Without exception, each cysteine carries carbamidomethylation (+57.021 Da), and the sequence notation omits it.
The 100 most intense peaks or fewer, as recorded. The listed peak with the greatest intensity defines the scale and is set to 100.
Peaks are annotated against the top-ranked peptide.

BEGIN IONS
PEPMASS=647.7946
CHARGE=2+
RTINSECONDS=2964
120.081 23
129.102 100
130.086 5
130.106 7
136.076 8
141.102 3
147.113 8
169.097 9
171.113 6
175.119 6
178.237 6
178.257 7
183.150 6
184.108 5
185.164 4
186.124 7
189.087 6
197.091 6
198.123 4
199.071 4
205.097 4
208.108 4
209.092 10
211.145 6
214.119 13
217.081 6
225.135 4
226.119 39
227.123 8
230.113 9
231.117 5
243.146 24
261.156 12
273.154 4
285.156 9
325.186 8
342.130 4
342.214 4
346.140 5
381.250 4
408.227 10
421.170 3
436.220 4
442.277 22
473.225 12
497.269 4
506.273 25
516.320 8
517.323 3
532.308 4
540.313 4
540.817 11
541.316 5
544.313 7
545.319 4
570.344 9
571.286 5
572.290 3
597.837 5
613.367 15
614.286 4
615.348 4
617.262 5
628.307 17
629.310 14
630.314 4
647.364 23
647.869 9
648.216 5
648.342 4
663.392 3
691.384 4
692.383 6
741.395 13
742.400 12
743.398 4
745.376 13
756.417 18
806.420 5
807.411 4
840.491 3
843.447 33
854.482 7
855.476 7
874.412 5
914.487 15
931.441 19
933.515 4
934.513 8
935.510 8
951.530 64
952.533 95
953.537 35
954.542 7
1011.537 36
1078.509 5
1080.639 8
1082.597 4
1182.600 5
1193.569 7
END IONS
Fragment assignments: 473.225 = y4, 745.376 = y7, 874.412 = y8, 931.441 = y9, 1078.509 = y10, 217.081 = b2, 421.170 = b4, 199.071 = b2-18, 346.140 = b3-18, 189.087 = a2, 120.081 = imm(F)
Sequence: DTFGESGKPDEL
Confidence: leaning
Could also be: n/a
Precursor neutral mass: 1293.575 Da

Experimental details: The origin of the sample is Moorella thermoacetica ATCC 39073. Recorded for this sample: strain: ATCC 39073. Protein digestion was performed with trypsin. Spectra were recorded on Orbitrap Fusion Lumos using HCD fragmentation.